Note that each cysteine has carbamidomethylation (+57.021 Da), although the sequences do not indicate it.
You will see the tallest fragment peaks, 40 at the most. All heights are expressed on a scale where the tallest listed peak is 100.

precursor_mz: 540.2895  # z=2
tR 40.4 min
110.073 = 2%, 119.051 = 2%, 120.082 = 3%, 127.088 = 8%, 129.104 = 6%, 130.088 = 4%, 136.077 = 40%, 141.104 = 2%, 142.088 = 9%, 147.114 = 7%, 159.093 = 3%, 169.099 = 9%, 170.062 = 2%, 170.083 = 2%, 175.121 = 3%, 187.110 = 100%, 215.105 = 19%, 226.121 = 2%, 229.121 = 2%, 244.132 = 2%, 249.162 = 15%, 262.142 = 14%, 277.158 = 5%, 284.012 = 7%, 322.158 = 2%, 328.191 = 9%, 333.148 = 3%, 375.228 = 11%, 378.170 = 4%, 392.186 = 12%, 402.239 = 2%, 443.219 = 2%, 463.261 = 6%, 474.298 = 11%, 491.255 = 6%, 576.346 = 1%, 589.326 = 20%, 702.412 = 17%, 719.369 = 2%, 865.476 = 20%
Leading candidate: DVYLDVIDK (prob. 99%)
Formula: C49H78N10O17; Intensity explained: 84%; Cleavages seen: 7 of 8; Protein match: Deoxyribonuclease-1-like 2 (DNASE1L2, Q92874); Protein positions: 185-193; Residues the ladder does not order: D1-V2
Annotated peaks:
- y1, 147.11
- y2, 262.14
- y3, 375.23
- y4, 474.30
- y5, 589.33
- y6, 702.41
- y7, 865.48
- b2, 215.11
- b3, 378.17
- b4, 491.26
- y1-H2O, 129.10
- y1-NH3, 130.09
- y2-H2O, 244.13
- a2, 187.11
- a4, 463.26
- LD internal, 229.12
- YL-CO internal, 249.16
- YL internal, 277.16
- LDV internal, 328.19
- YLD internal, 392.19
- DVID internal, 443.22
- imm Y, 136.08

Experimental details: Organism: Homo sapiens. Precursor fragmentation: HCD.